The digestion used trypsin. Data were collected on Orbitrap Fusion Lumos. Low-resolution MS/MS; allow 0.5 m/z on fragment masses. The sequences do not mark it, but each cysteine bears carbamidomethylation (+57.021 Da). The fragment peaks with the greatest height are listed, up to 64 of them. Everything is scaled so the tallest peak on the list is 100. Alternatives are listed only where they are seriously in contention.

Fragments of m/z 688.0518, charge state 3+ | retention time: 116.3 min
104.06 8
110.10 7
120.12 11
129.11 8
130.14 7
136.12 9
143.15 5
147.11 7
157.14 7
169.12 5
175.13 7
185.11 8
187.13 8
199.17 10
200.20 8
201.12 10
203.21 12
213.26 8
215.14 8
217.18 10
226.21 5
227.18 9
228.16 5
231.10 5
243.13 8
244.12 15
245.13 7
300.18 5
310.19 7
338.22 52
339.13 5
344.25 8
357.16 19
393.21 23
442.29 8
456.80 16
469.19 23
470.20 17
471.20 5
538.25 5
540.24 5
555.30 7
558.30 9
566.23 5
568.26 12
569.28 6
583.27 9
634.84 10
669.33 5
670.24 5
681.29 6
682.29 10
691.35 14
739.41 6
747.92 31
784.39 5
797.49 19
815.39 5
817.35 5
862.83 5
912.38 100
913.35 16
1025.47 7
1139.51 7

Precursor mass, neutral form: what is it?
Computed: 2061.134 Da. Method: (m/z − 1.00728) × 3.

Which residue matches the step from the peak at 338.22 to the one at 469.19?
For a gap of 130.97, the match is methionine (M), with residue mass 131.04.

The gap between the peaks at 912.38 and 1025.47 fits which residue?
Gap of 113.09 observed, consistent with residue mass 113.08 for leucine or isoleucine (L/I).

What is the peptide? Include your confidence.
(-17.03)-QLLMVLLENIPEQSARPK (secure, 99%)

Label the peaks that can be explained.
147.11 is y1, 244.12 is y2, 201.12 is y3++, 558.30 is y5, 815.39 is y7, 912.38 is y8, 456.80 is y8++, 1025.47 is y9, 1139.51 is y10, 634.84 is y11++, 691.35 is y12++, 747.92 is y13++, 797.49 is y14++, 338.22 is b3, 469.19 is b4, 568.26 is b5, 681.29 is b6, 129.11 is y1-H2O, 669.33 is y6-NH3, 310.19 is a3, 227.18 is y2-NH3 or y4-H2O++, 104.06 is M immonium, 913.35 is y8 13C

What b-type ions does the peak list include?
b3, b4, b5 and b6.

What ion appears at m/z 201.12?
m/z 201.12 represents y3++, namely the last 3 residues (RPK), charge 2+.

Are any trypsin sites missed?
No missed sites.